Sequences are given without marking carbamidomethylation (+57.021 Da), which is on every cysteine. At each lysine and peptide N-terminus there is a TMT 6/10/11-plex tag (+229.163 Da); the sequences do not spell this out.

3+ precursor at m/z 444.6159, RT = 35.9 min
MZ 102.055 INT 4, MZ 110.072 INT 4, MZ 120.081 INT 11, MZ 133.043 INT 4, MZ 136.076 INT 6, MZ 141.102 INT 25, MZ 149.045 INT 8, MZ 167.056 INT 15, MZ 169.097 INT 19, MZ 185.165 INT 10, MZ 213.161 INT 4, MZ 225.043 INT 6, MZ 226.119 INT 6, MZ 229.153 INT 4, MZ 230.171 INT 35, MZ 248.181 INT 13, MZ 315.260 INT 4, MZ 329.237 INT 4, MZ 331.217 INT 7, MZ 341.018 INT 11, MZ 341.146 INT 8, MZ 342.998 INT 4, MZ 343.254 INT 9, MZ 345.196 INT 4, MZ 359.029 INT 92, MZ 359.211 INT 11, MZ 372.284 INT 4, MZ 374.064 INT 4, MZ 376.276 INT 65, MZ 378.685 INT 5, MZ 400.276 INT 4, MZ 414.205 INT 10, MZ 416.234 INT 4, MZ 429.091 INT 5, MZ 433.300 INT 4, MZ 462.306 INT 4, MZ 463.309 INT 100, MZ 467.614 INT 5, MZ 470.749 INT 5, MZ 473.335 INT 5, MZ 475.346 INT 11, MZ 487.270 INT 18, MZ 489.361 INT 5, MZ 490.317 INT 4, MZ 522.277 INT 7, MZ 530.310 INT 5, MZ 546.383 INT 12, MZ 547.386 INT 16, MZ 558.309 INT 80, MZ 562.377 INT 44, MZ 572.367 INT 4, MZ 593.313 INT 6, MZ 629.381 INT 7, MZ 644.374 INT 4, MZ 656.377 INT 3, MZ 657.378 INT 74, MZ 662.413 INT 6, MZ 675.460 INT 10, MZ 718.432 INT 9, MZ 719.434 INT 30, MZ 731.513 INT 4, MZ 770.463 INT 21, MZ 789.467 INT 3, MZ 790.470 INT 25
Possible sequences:
- DAAAVLVSK (confidence 99%)
Modifications: only the fixed ones
Elemental formula: C54[13C]8H108N12[15N]2O17
Calculated monoisotopic mass: 1330.8226 Da
Intensity explained: 50%
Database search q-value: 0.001
Observed mass: 1330.826 Da
Residues the ladder does not order: none
Explained peaks: 463.309 y(2); 558.309 b(4); 657.378 b(5); 376.276 y(1); 562.377 y(3); 230.171 whole tag; 770.463 b(6); 487.270 b(3); 185.165 internal VL-28; 675.460 y(4); 629.381 a(5); 530.310 a(4); 213.161 internal VL; 345.196 b(1); 416.234 b(2)

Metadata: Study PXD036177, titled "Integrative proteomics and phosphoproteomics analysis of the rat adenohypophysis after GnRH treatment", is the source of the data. The sample was obtained from Rattus norvegicus. Conditions of this sample: material: adenohypophysis; multiplexed conditions: negative control and GnRH (gonadorelin) treated. The protein sample was treated with trypsin for digestion. For these measurements the instrument was Q Exactive HF and fragmentation was done by HCD.